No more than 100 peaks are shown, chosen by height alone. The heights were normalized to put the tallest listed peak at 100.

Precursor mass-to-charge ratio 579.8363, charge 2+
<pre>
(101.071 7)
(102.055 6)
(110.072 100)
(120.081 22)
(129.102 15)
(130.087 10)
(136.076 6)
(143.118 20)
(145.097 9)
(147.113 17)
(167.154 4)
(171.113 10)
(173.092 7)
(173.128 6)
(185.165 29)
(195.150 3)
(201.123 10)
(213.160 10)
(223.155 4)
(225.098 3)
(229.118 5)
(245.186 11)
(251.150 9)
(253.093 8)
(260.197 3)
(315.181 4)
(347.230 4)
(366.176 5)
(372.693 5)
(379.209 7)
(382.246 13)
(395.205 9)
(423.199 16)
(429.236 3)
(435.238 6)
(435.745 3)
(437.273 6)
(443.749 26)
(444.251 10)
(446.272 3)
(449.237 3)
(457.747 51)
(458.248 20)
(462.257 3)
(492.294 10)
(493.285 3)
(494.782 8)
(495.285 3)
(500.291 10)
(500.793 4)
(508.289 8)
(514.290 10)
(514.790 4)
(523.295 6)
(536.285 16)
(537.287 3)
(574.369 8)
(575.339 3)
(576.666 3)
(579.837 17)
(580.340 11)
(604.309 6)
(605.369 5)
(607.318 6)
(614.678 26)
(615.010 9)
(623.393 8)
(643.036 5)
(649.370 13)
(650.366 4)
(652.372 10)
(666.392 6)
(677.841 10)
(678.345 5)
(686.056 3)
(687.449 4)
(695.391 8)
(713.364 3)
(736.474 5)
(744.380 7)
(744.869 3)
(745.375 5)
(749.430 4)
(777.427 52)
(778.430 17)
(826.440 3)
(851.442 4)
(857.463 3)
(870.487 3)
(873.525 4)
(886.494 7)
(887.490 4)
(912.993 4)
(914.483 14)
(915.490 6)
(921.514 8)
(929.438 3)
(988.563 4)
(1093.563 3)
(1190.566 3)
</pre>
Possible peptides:
- AVDHILQHLL | near certain
Calculated monoisotopic mass: 1157.6557 Da | Bonds covered: 8 of 9 | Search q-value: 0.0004 | From protein: Haloacid dehalogenase-like hydrolase domain-containing protein 2 (Hdhd2, Q3UGR5) | Position in protein: 250-259 | Species: Mus musculus | Cleavage: one end was not made by the enzyme
Identified fragments: {"110.072": "imm. H", "777.427": "b7", "457.747": "b8++", "143.118": "a2", "458.248": "b8++ isotope", "778.430": "b7 isotope", "579.837": "parent++", "423.199": "b4", "536.285": "b5", "914.483": "b8", "649.370": "b6", "382.246": "y3", "245.186": "y2", "580.340": "parent++ isotope", "171.113": "b2", "514.290": "b9++", "492.294": "y4-H2O", "395.205": "a4", "251.150": "internal-HI", "508.289": "a5", "623.393": "y5", "494.782": "y8++", "253.093": "internal-DH", "379.209": "internal-LQH", "101.071": "imm. Q", "886.494": "a8", "915.490": "b8 isotope", "437.273": "y7++", "736.474": "y6", "366.176": "internal-DHI", "988.563": "y8", "873.525": "y7", "749.430": "a7", "514.790": "b9++ isotope", "223.155": "internal-HI-CO", "887.490": "a8 isotope", "225.098": "internal-DH-CO", "495.285": "y8++ isotope", "449.237": "b8-NH3++", "537.287": "b5 isotope", "493.285": "y4-NH3"}

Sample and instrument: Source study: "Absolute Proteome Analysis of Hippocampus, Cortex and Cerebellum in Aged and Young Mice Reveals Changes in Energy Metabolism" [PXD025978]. Taxonomy: Mus musculus. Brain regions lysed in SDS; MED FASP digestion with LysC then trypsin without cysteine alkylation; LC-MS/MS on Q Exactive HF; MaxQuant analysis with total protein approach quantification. The sample: strain: C57BL/10J; extract: SDS lysate, MED FASP LysC and trypsin digest. Cleaved with trypsin. Spectra from Q Exactive HF, fragmentation method HCD.